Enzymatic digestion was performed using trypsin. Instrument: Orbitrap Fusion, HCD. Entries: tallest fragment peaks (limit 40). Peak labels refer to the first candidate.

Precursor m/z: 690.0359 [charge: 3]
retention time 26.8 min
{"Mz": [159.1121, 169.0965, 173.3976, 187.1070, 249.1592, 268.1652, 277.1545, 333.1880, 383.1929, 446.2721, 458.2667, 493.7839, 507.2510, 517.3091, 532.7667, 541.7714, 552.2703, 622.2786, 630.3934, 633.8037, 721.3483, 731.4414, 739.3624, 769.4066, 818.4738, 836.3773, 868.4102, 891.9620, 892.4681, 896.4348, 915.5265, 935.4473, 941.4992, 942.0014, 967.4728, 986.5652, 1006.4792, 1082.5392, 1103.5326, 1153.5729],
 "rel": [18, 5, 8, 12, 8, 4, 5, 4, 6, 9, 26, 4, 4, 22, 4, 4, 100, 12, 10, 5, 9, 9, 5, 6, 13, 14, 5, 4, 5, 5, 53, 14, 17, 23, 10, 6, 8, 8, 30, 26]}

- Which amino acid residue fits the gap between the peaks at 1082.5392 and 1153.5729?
  Here the gap is 71.0337, a match for alanine (A) with its residue mass of 71.0371.

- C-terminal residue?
  Arginine, R.

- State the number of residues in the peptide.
  Residue count: 20.

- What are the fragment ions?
  y3 333.1880
y4 446.2721
y5 517.3091
y6 630.3934
y7 731.4414
y8 818.4738
y9 915.5265
y9++ 458.2667
y10 986.5652
y10++ 493.7839
y17++ 891.9620
y18++ 941.4992
b2 187.1070
b7 769.4066
b10 1082.5392
b10++ 541.7714
b11 1153.5729
b2-H2O 169.0965
b3-H2O 268.1652
b10-H2O++ 532.7667
a2 159.1121
y17++ 13C 892.4681
y18++ 13C 942.0014

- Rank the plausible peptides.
  SVVEKPEPSEAPSTLAITGR
Chance of being right: 0.99

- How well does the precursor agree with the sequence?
  Error +0.5 ppm vs. calculated m/z 690.0355.

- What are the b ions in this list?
  b2, b7, b10 and b11.